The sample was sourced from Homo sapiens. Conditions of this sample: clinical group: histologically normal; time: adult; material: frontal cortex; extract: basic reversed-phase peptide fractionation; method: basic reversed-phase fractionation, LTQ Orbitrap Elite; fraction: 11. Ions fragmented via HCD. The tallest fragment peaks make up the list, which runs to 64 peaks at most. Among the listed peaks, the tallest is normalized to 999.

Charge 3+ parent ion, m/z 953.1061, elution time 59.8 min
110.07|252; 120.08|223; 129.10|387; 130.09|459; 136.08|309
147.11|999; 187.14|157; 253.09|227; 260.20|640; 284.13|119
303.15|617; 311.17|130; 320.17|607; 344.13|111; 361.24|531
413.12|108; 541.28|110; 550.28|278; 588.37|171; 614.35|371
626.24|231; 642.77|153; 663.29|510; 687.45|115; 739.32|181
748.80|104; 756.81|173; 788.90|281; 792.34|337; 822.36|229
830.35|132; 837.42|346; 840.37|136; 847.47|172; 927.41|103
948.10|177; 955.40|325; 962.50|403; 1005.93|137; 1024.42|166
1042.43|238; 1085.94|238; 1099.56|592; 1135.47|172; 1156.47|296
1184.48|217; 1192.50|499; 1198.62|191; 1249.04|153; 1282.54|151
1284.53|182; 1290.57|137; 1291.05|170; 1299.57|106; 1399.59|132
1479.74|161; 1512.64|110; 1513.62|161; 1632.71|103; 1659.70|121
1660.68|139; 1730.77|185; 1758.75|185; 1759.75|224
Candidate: YRPMDEYSNQNNFVHDC[+57.0215]VNITIK 99%
Mods: carbamidomethylation on C17
Precursor error: +0.2 ppm
Protein's organism: Homo sapiens
Precursor neutral mass: 2856.296 Da
Order taken from the database: Y1-R2, P3-D5
Ion assignments: 147.11 is y1 +K; 260.20 is y2 +I; 361.24 is y3 +T; 588.37 is y5 +NI; 687.45 is y6 +V; 847.47 is y7 +C[+57.0215]; 962.50 is y8 +D; 1099.56 is y9 +H; 550.28 is y9^2; 1198.62 is y10 +V; 320.17 is b2 +YR; 663.29 is b5 +PMD; 792.34 is b6 +E; 955.40 is b7 +Y; 1042.43 is b8 +S; 1156.47 is b9 +N; 1284.53 is b10 +Q; 642.77 is b10^2; 1512.64 is b12 +NN; 756.81 is b12^2; 1659.70 is b13 +F; 830.35 is b13^2; 1758.75 is b14 +V; 1005.93 is b16^2 +HD; 1085.94 is b17^2 +C[+57.0215]; 1135.47 is b18^2 +V; 1192.50 is b19^2 +N; 1249.04 is b20^2 +I; 1299.57 is b21^2 +T; 129.10 is y1-H2O; 130.09 is y1-NH3; 541.28 is y9-H2O^2; 303.15 is b2-NH3; 1024.42 is b8-H2O; 1290.57 is b21-H2O^2; 1291.05 is b21-NH3^2; 1730.77 is a14; 253.09 is HD internal; 344.13 is PMD internal; 413.12 is HDC[+57.0215] internal; 110.07 is imm. H; 120.08 is imm. F; 136.08 is imm. Y; 1759.75 is b14+i